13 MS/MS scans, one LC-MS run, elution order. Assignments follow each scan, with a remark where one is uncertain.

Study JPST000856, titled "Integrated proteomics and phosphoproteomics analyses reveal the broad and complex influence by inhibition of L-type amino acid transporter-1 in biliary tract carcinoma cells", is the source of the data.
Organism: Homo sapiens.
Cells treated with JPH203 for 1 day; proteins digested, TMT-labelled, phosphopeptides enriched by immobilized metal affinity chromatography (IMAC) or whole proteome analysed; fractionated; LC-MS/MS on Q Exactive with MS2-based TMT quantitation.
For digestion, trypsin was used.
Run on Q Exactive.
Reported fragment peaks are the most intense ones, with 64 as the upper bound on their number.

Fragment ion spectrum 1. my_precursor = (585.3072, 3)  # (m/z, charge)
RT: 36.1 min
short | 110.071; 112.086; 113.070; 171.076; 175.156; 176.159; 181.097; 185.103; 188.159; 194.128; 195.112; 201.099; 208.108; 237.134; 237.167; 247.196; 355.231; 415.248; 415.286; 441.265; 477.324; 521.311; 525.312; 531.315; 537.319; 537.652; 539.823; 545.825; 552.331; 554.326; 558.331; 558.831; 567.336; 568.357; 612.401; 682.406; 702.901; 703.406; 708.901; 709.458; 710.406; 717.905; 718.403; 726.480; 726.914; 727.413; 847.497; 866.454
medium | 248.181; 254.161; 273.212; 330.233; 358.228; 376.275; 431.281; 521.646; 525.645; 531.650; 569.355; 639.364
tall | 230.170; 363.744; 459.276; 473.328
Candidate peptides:
#1 [TMT6plex]-QTPM[Oxidation]ASS[Phospho]PRPK[TMT6plex]: 85%
#2 [TMT6plex]-QTPM[Oxidation]AS[Phospho]SPRPK[TMT6plex]: 15%
The doubt is over which residue is modified.
Labelled peaks under the best match:
112.09 → immonium R-NH3
230.17 → intact tag
237.17 → y_2++
330.23 → a_1
355.23 → y_4-NH3++
358.23 → b_1
363.74 → y_4++
376.28 → y_1
431.28 → a_2
441.27 → b_2-H2O
459.28 → b_2
473.33 → y_2
612.40 → y_3-NH3
639.36 → b_4-CH4SO
709.46 → y_4-NH3
710.41 → b_5-CH4SO
726.48 → y_4

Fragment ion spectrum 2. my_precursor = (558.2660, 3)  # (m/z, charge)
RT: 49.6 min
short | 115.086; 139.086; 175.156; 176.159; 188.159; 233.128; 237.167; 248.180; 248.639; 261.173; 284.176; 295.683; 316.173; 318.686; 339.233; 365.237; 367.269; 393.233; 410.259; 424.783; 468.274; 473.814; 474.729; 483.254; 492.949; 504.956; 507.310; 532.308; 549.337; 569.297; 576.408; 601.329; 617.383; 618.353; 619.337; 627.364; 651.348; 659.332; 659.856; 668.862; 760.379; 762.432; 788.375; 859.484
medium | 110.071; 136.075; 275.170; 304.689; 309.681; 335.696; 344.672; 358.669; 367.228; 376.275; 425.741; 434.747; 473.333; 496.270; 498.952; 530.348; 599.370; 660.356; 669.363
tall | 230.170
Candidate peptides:
#1 [TMT6plex]-YRS[Phospho]PYS[Phospho]GPK[TMT6plex]: 95%
Labelled peaks:
136.08 → immonium Y
230.17 → intact tag
237.17 → y_2++
275.17 → b_2++
309.68 → b_3-H3PO4++
358.67 → b_3++
365.24 → a_1
376.28 → y_1
393.23 → b_1
530.35 → y_3
532.31 → b_2-NH3
549.34 → b_2
599.37 → y_4-H3PO4
618.35 → b_3-H3PO4
762.43 → y_5-H3PO4
859.48 → y_6-H3PO4

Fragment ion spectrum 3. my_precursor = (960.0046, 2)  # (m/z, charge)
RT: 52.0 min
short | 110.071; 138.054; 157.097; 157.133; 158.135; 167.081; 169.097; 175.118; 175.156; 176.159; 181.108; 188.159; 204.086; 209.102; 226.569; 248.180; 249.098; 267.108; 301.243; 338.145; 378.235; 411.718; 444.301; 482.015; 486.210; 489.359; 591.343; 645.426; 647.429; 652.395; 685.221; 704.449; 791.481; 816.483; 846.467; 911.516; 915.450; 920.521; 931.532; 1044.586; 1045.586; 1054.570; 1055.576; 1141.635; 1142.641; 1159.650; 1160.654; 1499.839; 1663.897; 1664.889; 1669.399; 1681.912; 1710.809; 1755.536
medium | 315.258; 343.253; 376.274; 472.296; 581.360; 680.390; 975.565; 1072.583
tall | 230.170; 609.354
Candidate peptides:
#1 [TMT6plex]-IEHAPS[Phospho]PSSGGTLK[TMT6plex]: 99%
Labelled peaks:
110.07 → immonium H
169.10 → int AP
181.11 → int HA-CO
209.10 → int HA
230.17 → intact tag
249.10 → int EH-H2O
267.11 → int EH
315.26 → a_1
338.15 → int EHA
343.25 → b_1
376.27 → y_1
444.30 → a_2
472.30 → b_2
489.36 → y_2
581.36 → a_3
591.34 → b_3-H2O
609.35 → b_3
647.43 → y_4
652.40 → a_4
680.39 → b_4
704.45 → y_5
791.48 → y_6
846.47 → b_6-H3PO4
975.57 → y_8
1044.59 → y_9-H3PO4
1141.64 → y_10-H3PO4
1142.64 → y_10-H3PO4 isotope

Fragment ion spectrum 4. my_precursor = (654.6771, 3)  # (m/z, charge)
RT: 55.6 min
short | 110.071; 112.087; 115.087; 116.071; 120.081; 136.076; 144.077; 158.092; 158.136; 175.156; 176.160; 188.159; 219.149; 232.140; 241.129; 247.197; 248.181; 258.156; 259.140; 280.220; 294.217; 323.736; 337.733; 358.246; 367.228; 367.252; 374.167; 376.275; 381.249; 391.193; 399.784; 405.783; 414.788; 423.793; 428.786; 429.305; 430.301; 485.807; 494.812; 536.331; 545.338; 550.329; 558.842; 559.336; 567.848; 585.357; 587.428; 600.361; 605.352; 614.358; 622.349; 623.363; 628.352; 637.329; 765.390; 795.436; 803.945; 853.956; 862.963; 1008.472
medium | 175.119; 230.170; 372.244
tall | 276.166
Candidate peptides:
#1 [TMT6plex]-K[TMT6plex]SS[Phospho]INEQFVDTR: 95%
Labelled peaks:
112.09 → immonium R-NH3
120.08 → immonium F
158.09 → y_1-NH3
175.12 → y_1
230.17 → intact tag
258.16 → y_2-H2O
259.14 → y_2-NH3
276.17 → y_2
294.22 → b_1++
337.73 → b_2++
372.24 → b_3-H3PO4++
374.17 → y_3-NH3
391.19 → y_3
428.79 → b_4-H3PO4++
485.81 → b_5-H3PO4++
550.33 → b_6-H3PO4++
587.43 → b_1
614.36 → b_7-H3PO4++
637.33 → y_5
765.39 → y_6
1008.47 → y_8

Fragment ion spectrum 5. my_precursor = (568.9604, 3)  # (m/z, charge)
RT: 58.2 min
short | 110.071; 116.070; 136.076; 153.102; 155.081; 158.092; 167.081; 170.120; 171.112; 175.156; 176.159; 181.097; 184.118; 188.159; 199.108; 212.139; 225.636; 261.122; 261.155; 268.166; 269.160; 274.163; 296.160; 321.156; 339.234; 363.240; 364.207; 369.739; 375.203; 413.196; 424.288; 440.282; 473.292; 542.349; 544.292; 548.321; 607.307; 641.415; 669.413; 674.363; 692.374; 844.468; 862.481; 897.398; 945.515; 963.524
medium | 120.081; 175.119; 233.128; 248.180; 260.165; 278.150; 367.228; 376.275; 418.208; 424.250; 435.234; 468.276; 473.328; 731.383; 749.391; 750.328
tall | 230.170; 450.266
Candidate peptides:
#1 [TMT6plex]-HT[Phospho]PPTIGGSLPYR: 95%
#2 [TMT6plex]-HTPPT[Phospho]IGGSLPYR: 5%
The doubt is over which residue is modified.
Labelled peaks under the best match:
110.07 → immonium H
136.08 → immonium Y
158.09 → y_1-NH3
171.11 → int IG
175.12 → y_1
181.10 → int PT-H2O
184.12 → b_1++
199.11 → int PT
225.64 → b_2-H3PO4++
230.17 → intact tag
233.13 → int PY-CO
261.12 → int PY
274.16 → b_3-H3PO4++
278.15 → int PPT-H2O
296.16 → int PPT
321.16 → y_2-NH3
339.23 → a_1
367.23 → b_1
375.20 → y_7++
413.20 → b_5-H2O++
418.21 → y_3-NH3
435.23 → y_3
450.27 → b_2-H3PO4
548.32 → y_4
674.36 → y_6-H2O
692.37 → y_6
731.38 → y_7-H2O
749.39 → y_7
844.47 → y_8-H2O
862.48 → y_8
945.52 → y_9-H2O
963.52 → y_9

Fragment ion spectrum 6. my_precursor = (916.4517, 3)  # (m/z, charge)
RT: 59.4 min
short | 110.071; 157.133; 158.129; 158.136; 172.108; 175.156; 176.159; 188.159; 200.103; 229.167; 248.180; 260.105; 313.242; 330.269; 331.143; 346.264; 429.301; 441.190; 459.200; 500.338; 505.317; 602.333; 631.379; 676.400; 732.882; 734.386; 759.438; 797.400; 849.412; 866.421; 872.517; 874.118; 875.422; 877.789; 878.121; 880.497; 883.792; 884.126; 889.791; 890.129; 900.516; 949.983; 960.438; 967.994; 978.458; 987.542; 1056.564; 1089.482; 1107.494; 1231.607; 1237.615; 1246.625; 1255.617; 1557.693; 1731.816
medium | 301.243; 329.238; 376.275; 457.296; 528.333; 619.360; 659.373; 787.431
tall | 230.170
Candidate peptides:
#1 [TMT6plex]-VQAMQISS[Phospho]EK[TMT6plex]EEDDNEK[TMT6plex]: 90%
#2 [TMT6plex]-VQAMQIS[Phospho]SEK[TMT6plex]EEDDNEK[TMT6plex]: 5%
The doubt is over which residue is modified.
Labelled peaks under the best match:
172.11 → int QA-CO
200.10 → int QA
230.17 → intact tag
260.11 → int MQ
301.24 → a_1
329.24 → b_1
331.14 → int QAM
376.28 → y_1
429.30 → a_2
457.30 → b_2
459.20 → int QAMQ
500.34 → a_3
505.32 → y_2
528.33 → b_3
602.33 → y_3-NH3
619.36 → y_3
631.38 → a_4
659.37 → b_4
732.88 → y_8++
734.39 → y_4
759.44 → a_5
787.43 → b_5
797.40 → y_9++
849.41 → y_5
872.52 → a_6
875.42 → y_11-H3PO4++
883.79 → prec-H3PO4+++
884.13 → prec-H3PO4+++ isotope
900.52 → b_6
960.44 → y_6-H2O
978.46 → y_6
987.54 → b_7
1056.56 → b_8-H3PO4
1089.48 → y_7-H2O
1107.49 → y_7

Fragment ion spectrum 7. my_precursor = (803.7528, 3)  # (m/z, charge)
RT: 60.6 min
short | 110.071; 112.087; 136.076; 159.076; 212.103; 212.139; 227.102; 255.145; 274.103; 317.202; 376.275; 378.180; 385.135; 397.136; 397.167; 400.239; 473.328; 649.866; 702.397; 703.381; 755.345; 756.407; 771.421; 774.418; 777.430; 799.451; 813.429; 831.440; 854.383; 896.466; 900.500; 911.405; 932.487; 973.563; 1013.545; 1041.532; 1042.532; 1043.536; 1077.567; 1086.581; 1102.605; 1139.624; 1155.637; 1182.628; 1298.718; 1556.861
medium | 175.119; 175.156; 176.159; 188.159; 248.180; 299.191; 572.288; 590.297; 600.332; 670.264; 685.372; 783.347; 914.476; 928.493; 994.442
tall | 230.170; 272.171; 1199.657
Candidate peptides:
#1 [TMT6plex]-S[Phospho]TGDIAGTVVPETNK[TMT6plex]EPR: 70%
#2 [TMT6plex]-ST[Phospho]GDIAGTVVPETNK[TMT6plex]EPR: 25%
The doubt is over which residue is modified.
Labelled peaks under the best match:
112.09 → immonium R-NH3
159.08 → int TG
175.12 → y_1
227.10 → int PE
230.17 → intact tag
255.15 → y_2-NH3
272.17 → y_2
274.10 → int TGD
397.17 → b_1
400.24 → b_2-H3PO4
572.29 → b_4-H3PO4
600.33 → y_8++
649.87 → y_9++
670.26 → b_4
685.37 → b_5-H3PO4
702.40 → int ETNK[TMT6plex]
756.41 → b_6-H3PO4
783.35 → b_5
799.45 → int PETNK[TMT6plex]
813.43 → b_7-H3PO4
854.38 → b_6
911.41 → b_7
914.48 → b_8-H3PO4
928.49 → int PETNK[TMT6plex]E
973.56 → y_6
994.44 → b_8-H2O
1013.55 → b_9-H3PO4
1102.61 → y_7
1182.63 → y_8-NH3
1199.66 → y_8
1298.72 → y_9

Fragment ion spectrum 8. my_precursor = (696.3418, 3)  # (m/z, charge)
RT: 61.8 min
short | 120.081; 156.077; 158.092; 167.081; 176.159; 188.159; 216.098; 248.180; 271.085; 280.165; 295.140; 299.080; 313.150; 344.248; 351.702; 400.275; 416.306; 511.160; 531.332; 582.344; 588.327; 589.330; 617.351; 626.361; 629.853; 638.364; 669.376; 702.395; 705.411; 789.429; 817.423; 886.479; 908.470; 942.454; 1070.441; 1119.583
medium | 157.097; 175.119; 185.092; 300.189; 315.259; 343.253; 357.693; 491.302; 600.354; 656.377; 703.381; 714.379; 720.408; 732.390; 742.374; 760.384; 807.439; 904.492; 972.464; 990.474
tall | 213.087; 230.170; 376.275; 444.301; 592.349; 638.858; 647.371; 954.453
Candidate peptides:
#1 [TMT6plex]-LTSS[Phospho]C[Carbamidomethyl]PDLPSQTDK[TMT6plex]: 90%
#2 [TMT6plex]-LTS[Phospho]SC[Carbamidomethyl]PDLPSQTDK[TMT6plex]: 5%
The doubt is over which residue is modified.
Labelled peaks under the best match:
157.10 → int PS-CO
167.08 → int PS-H2O
185.09 → int PS
213.09 → int PD
216.10 → int SQ
230.17 → intact tag
295.14 → int PSQ-H2O
313.15 → int PSQ
315.26 → a_1
343.25 → b_1
351.70 → y_4-H2O++
376.28 → y_1
416.31 → a_2
444.30 → b_2
491.30 → y_2
531.33 → b_3
592.35 → y_3
600.35 → b_4-H3PO4
702.40 → y_4-H2O
703.38 → y_4-NH3
720.41 → y_4
760.38 → b_5-H3PO4
789.43 → y_5-H2O
807.44 → y_5
886.48 → y_6-H2O
904.49 → y_6
972.46 → b_7-H3PO4
1070.44 → b_7

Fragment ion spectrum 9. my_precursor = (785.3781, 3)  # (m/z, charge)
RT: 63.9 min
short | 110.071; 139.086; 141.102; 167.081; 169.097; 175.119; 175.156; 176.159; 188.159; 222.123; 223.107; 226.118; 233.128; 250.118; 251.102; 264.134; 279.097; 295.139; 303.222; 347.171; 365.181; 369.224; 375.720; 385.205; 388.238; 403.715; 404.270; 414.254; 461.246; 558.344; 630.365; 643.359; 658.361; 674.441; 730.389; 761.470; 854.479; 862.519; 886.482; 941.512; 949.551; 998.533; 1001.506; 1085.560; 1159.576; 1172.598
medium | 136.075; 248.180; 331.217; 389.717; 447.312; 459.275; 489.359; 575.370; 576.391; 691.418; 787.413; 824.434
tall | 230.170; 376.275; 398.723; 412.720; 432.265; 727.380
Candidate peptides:
#1 [TMT6plex]-TTPES[Phospho]PPYSSGSYDSIK[TMT6plex]: 99%
Labelled peaks:
136.08 → immonium Y
223.11 → int YS-CO
230.17 → intact tag
251.10 → int YS
279.10 → int YD
303.22 → a_1
331.22 → b_1
376.28 → y_1
404.27 → a_2
414.25 → b_2-H2O
432.27 → b_2
489.36 → y_2
576.39 → y_3
630.37 → a_4
658.36 → b_4
691.42 → y_4
727.38 → b_5-H3PO4
824.43 → b_6-H3PO4
854.48 → y_5
941.51 → y_6
998.53 → y_7
1085.56 → y_8
1172.60 → y_9

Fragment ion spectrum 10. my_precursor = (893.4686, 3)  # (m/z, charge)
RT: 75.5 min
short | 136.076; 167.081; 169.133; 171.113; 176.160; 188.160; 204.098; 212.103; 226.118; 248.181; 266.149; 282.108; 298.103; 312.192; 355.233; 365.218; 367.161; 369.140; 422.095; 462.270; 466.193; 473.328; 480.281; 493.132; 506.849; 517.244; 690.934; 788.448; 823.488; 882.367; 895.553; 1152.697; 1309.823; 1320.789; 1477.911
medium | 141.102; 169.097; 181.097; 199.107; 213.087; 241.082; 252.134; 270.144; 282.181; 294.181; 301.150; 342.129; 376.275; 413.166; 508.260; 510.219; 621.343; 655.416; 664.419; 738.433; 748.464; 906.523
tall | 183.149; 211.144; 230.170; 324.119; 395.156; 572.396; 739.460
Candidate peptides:
#1 [Acetyl]-S[Phospho]ETAPLAPTIPAPAEK[TMT6plex]T[Phospho]PVK[TMT6plex]: 90%
#2 [Acetyl]-SET[Phospho]APLAPTIPAPAEK[TMT6plex]T[Phospho]PVK[TMT6plex]: 5%
The doubt is over which residue is modified.
Labelled peaks under the best match:
230.17 → intact tag
241.08 → b_2-H3PO4
252.13 → int TAP-H2O
266.15 → int PAP
270.14 → int TAP
282.18 → int APL
294.18 → int PTI-H2O
312.19 → int PTI
342.13 → b_3-H3PO4
376.28 → y_1
413.17 → b_4-H3PO4
422.10 → b_3-H2O
480.28 → int PLAPT
493.13 → b_4-H2O
506.85 → y_5-H3PO4++
510.22 → b_5-H3PO4
572.40 → y_3
655.42 → y_8-H3PO4++
690.93 → y_9-H3PO4++
739.46 → y_10-H3PO4++
788.45 → y_10++
823.49 → int PAPAEK[TMT6plex]
1309.82 → y_8-H3PO4
1477.91 → y_10-H3PO4

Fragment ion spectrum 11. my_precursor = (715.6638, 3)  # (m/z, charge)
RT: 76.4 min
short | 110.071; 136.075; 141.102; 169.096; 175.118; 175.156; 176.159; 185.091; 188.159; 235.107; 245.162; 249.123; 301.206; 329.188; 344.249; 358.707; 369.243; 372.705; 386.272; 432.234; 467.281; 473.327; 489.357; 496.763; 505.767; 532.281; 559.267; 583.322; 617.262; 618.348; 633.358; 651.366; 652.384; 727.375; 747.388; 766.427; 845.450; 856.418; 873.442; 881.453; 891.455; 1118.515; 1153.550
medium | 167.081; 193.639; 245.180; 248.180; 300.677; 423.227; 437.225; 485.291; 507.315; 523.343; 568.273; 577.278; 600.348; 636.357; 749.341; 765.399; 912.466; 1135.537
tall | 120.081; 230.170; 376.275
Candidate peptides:
#1 [TMT6plex]-RMT[Phospho]GSEFDFEEMK[TMT6plex]: 99%
Labelled peaks:
120.08 → immonium F
193.64 → b_1++
230.17 → intact tag
300.68 → b_3-H3PO4++
329.19 → b_4-H3PO4++
372.71 → b_5-H3PO4++
376.28 → y_1
386.27 → b_1
437.23 → b_6-H3PO4++
507.32 → y_2
568.27 → b_8-H3PO4++
600.35 → b_3-H3PO4
617.26 → b_8++
618.35 → y_3-H2O
636.36 → y_3
747.39 → y_4-H2O
765.40 → y_4
873.44 → b_6-H3PO4
912.47 → y_5
1135.54 → b_8-H3PO4

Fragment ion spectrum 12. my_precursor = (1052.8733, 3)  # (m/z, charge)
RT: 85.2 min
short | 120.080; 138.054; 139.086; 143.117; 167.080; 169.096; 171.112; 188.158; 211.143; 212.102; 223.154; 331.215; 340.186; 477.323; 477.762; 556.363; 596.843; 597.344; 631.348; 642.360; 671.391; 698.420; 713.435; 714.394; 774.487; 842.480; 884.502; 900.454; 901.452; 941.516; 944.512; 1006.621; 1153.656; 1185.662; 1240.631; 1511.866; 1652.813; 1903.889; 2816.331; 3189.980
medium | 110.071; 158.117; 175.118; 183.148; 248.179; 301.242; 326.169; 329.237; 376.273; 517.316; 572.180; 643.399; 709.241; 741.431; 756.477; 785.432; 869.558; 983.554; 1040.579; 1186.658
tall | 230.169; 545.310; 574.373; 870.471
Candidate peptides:
#1 [TMT6plex]-VSEPVEIGIQVTPDEDDHLLS[Phospho]PTK[TMT6plex]: 99%
Labelled peaks:
110.07 → immonium H
143.12 → int IG-CO
171.11 → int IG
230.17 → intact tag
301.24 → a_1
326.17 → int EPV
329.24 → b_1
376.27 → y_1
477.32 → y_2
517.32 → a_3
545.31 → b_3
556.36 → y_3-H2O
572.18 → int PDEDD
574.37 → y_3
642.36 → b_4
643.40 → y_4-H3PO4
709.24 → int PDEDDH
713.44 → a_5
741.43 → b_5
756.48 → y_5-H3PO4
842.48 → a_6
869.56 → y_6-H3PO4
870.47 → b_6
983.55 → b_7
1006.62 → y_7-H3PO4
1040.58 → b_8
1153.66 → b_9

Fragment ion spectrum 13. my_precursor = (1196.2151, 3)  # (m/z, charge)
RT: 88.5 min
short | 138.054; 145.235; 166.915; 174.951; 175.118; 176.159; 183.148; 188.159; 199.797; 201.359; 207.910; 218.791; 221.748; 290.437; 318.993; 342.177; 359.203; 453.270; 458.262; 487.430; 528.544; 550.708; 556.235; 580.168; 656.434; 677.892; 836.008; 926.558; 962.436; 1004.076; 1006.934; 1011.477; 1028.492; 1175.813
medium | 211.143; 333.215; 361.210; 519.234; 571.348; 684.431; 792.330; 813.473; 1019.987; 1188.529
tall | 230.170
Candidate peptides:
#1 [TMT6plex]-MPLLELGGET[Phospho]T[Phospho]PPLSTERSPEAVGSEC[Carbamidomethyl]PSR: 50%
#2 [TMT6plex]-MPLLELGGETT[Phospho]PPLSTERS[Phospho]PEAVGSEC[Carbamidomethyl]PSR: 15%
#3 [TMT6plex]-MPLLELGGETTPPLS[Phospho]TERS[Phospho]PEAVGSEC[Carbamidomethyl]PSR: 5%
#4 [TMT6plex]-MPLLELGGET[Phospho]TPPLSTERS[Phospho]PEAVGSEC[Carbamidomethyl]PSR: 5%
The doubt is over which residue is modified.
Labelled peaks under the best match:
175.12 → y_1
183.15 → int PL-CO
211.14 → int PL
230.17 → intact tag
333.22 → a_1
342.18 → y_3-NH3
359.20 → y_3
361.21 → b_1
453.27 → int PLLE
458.26 → b_2
519.23 → y_4
571.35 → b_3
656.43 → a_4
684.43 → b_4
792.33 → y_7
813.47 → b_5
926.56 → b_6
962.44 → y_9
1019.99 → y_19-NH3++
1028.49 → y_19++
1188.53 → y_11